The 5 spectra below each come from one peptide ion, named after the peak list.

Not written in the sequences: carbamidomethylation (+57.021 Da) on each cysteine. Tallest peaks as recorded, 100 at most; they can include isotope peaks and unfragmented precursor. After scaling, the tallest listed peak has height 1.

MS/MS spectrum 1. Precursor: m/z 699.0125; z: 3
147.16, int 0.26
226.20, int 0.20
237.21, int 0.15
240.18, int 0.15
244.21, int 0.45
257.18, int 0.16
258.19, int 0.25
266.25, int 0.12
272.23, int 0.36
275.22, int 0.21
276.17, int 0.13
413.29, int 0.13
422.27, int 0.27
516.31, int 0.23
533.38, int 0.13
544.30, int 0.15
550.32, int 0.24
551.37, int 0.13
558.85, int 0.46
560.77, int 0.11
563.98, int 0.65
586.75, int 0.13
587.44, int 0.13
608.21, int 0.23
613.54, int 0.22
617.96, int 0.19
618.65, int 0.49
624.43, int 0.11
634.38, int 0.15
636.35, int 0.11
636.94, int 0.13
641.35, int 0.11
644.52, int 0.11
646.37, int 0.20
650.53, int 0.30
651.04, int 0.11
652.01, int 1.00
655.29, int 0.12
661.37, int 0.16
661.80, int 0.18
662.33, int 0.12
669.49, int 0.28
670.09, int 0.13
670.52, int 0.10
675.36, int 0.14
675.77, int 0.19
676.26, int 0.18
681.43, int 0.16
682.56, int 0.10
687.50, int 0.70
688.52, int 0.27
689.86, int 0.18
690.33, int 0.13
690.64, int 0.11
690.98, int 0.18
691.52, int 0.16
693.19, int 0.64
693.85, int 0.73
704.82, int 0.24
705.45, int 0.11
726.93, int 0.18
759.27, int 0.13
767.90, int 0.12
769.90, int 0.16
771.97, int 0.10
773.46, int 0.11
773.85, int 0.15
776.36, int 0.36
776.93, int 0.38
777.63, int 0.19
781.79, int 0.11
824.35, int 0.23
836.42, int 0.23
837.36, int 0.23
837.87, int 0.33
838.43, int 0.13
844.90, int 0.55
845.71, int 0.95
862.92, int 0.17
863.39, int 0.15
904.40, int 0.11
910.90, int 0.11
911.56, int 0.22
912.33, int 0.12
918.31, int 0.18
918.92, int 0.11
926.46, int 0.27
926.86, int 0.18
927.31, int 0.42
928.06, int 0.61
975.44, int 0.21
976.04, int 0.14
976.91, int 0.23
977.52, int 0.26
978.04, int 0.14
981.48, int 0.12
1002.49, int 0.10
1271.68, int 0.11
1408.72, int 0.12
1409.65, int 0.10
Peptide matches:
1. AATYHVDRSGNVHHQFQK, 99%
Modifications: none
Ions assigned: 147.16 [y1+], 244.21 [b3+], 257.18 [y2-H2O+], 258.19 [y2-NH3+], 275.22 [y2+], 422.27 [y3+], 516.31 [a5+ or b14+++], 544.30 [b5+], 550.32 [y4+], 558.85 [b15+++], 563.98 [y14+++], 586.75 [b11++], 636.35 [b12++], 650.53 [b17+++], 652.01 [y16+++], 669.49 [y11++], 687.50 [y5+], 688.52 [y5+ isotope], 693.19 [prec-H2O+++], 704.82 [b13++], 726.93 [y12++], 773.46 [b14++], 776.36 [y13++], 824.35 [y6+], 837.87 [b15++], 844.90 [y14++], 910.90 [b16++], 926.46 [y15++], 976.91 [y16++], 1271.68 [b12+], 1408.72 [b13+], 1409.65 [b13+ isotope]

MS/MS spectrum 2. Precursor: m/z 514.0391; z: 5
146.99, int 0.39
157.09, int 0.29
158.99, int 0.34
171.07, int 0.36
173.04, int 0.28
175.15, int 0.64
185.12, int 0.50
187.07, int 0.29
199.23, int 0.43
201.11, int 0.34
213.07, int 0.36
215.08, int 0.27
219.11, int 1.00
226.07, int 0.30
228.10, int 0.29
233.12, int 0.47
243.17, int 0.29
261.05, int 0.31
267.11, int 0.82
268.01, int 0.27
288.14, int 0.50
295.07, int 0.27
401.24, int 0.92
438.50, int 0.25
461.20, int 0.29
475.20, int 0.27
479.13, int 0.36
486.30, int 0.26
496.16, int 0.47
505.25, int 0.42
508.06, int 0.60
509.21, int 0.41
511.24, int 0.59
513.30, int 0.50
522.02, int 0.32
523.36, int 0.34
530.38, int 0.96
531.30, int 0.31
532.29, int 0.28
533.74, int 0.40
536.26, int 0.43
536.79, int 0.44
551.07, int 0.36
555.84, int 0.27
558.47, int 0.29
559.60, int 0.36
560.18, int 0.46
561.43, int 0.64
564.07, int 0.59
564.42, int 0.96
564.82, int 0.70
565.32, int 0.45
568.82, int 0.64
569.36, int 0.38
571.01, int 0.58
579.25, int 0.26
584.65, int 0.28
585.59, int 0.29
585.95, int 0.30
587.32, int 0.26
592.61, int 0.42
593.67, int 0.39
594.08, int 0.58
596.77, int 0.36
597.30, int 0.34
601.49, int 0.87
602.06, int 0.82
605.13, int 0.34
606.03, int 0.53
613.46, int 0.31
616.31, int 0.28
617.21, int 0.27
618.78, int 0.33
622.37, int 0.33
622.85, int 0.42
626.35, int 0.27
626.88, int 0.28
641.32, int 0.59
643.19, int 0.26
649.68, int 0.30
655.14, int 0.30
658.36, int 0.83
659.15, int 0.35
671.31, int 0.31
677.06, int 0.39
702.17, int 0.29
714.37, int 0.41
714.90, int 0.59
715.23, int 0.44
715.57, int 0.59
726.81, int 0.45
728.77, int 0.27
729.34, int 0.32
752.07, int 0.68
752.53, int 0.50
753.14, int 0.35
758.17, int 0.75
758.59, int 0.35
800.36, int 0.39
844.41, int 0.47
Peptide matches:
1. YMEDYHQFHEDVKDAQELLR, 99%
Modifications: none
Ions assigned: 157.09 [y1-H2O+], 175.15 [y1+], 267.11 [a2+], 288.14 [y2+], 295.07 [b2+], 401.24 [y3+], 530.38 [y4+], 531.30 [y4+ isotope], 594.08 [y10++], 626.35 [b9++], 658.36 [y5+], 702.17 [b5+], 726.81 [y12++], 729.34 [y6+], 800.36 [y13++], 844.41 [y7+]

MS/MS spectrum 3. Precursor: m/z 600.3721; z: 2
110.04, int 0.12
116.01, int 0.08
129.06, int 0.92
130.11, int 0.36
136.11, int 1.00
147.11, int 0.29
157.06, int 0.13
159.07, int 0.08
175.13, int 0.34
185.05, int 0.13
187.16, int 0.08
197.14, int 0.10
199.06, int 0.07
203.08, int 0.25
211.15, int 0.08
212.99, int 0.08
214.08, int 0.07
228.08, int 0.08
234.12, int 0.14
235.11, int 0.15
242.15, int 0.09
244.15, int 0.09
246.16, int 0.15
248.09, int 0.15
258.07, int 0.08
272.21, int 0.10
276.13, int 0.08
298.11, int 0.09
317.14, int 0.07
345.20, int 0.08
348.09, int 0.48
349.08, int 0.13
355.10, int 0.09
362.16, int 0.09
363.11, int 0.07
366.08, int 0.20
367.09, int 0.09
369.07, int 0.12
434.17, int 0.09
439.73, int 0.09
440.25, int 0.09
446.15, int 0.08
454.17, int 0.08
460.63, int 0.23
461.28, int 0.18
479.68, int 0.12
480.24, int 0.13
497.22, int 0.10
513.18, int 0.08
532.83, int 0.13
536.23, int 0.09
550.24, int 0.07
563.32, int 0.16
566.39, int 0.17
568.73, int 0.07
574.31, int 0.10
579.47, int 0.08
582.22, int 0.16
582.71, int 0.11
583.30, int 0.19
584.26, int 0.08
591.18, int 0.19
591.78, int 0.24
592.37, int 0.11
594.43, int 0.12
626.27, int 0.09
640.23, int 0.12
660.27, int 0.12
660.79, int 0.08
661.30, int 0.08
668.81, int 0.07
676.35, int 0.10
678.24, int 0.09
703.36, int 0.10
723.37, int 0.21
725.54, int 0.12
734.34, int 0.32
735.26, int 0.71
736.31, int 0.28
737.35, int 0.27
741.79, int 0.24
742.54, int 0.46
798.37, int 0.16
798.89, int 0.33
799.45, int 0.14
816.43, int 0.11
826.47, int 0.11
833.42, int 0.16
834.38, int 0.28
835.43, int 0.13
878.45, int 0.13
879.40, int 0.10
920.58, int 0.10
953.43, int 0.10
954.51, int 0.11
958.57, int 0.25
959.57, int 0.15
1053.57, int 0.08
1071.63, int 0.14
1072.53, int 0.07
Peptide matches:
1. KLAALEKAEVK, 99%
Modifications: none
Ions assigned: 129.06 [y1-H2O+], 147.11 [y1+], 228.08 [y2-H2O+], 242.15 [b2+], 246.16 [y2+], 446.15 [y4+], 480.24 [b5-NH3+ or y9++], 497.22 [b5+], 574.31 [y5+], 626.27 [b6+], 703.36 [y6+], 816.43 [y7+], 954.51 [b9+], 958.57 [y9+], 959.57 [y9+ isotope], 1053.57 [b10+], 1071.63 [y10+], 1072.53 [y10+ isotope]

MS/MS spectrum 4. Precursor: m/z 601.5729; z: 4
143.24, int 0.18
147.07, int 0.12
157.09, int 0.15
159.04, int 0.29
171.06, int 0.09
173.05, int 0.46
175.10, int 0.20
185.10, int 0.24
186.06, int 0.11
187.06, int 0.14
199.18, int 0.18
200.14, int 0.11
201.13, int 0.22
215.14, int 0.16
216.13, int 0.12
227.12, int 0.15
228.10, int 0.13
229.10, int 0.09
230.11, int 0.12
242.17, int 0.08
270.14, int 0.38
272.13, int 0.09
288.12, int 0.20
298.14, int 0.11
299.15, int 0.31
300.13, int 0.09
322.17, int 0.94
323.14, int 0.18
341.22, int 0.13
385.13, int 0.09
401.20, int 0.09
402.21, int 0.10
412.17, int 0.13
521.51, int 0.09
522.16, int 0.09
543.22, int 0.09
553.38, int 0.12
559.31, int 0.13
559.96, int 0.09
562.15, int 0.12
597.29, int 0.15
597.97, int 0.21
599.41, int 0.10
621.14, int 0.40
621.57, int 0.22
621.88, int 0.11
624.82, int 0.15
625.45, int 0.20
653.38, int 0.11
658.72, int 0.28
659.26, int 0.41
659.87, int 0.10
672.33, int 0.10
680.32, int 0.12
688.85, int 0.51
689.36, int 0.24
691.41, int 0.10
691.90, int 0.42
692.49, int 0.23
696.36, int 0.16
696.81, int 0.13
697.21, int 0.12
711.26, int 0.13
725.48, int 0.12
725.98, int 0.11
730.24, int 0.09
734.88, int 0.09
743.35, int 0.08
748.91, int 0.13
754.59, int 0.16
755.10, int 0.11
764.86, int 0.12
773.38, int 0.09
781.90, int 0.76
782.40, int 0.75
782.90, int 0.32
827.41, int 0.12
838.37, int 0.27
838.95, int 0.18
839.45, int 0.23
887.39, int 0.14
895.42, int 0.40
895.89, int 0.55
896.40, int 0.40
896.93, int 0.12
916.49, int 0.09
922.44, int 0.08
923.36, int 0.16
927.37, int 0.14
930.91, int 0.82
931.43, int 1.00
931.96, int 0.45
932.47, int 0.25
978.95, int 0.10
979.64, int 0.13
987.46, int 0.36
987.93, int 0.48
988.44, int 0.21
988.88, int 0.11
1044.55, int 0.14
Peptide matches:
1. AASSLLANLWQYNKLHRDFR, 99%
Modifications: none
Ions assigned: 159.04 [immonium W], 175.10 [y1+], 230.11 [b3+], 299.15 [b4-H2O+], 322.17 [y2+], 543.22 [b6+], 621.14 [y14+++], 688.85 [y10++], 730.24 [y5+], 781.90 [y11++], 838.37 [y12++], 895.89 [y13++], 931.43 [y14++], 987.93 [y15++]

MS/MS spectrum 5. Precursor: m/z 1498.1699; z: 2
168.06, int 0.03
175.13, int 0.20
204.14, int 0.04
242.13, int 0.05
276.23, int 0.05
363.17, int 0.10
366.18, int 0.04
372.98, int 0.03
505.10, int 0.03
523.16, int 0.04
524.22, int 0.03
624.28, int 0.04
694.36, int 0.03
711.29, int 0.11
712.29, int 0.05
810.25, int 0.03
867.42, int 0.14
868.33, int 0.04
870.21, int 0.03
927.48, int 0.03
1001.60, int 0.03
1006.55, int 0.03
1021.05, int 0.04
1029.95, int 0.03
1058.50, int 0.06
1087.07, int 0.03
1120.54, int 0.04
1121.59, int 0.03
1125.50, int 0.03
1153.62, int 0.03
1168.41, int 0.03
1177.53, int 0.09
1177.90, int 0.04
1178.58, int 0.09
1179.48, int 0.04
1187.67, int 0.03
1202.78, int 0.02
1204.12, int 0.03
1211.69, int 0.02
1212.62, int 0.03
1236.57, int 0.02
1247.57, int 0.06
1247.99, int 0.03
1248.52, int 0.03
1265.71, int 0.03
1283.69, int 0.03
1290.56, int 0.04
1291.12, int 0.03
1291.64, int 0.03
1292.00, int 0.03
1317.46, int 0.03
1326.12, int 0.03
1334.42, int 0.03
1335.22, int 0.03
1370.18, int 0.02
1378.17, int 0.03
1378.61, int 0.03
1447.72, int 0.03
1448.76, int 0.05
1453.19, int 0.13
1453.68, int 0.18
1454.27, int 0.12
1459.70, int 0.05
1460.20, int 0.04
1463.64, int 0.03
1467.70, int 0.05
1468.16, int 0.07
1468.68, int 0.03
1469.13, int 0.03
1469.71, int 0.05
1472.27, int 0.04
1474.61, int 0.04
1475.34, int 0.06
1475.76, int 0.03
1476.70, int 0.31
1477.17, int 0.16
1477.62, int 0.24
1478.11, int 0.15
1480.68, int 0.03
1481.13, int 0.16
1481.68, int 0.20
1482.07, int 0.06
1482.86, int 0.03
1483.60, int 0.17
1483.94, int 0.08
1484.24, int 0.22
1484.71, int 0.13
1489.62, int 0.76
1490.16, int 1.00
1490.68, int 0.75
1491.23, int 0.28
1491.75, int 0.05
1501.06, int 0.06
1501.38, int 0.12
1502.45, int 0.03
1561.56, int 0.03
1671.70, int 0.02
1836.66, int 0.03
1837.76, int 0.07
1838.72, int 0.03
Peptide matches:
1. LQSSSASYGGGFGGGSCQLGGGRGVSTCSTR, 99%
Modifications: only the fixed ones
Ions assigned: 175.13 [y1+], 242.13 [b2+], 276.23 [y2+], 363.17 [y3+], 523.16 [y4+], 624.28 [y5+], 694.36 [y6-NH3+], 711.29 [y6+], 712.29 [y6+ isotope], 810.25 [y7+], 867.42 [y8+], 868.33 [y8+ isotope], 927.48 [y19++], 1006.55 [y9-NH3+], 1120.54 [y11-NH3+], 1121.59 [y11-NH3+ isotope], 1125.50 [b12-NH3+], 1177.53 [y12-NH3+], 1211.69 [y25++], 1489.62 [prec-H2O++], 1490.16 [prec-NH3++], 1671.70 [b18-NH3+]

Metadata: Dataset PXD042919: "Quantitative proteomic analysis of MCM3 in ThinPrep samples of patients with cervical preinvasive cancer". The sample was prepared from Homo sapiens. Protease used: trypsin. Expect fragment mass errors of up to 0.5 m/z.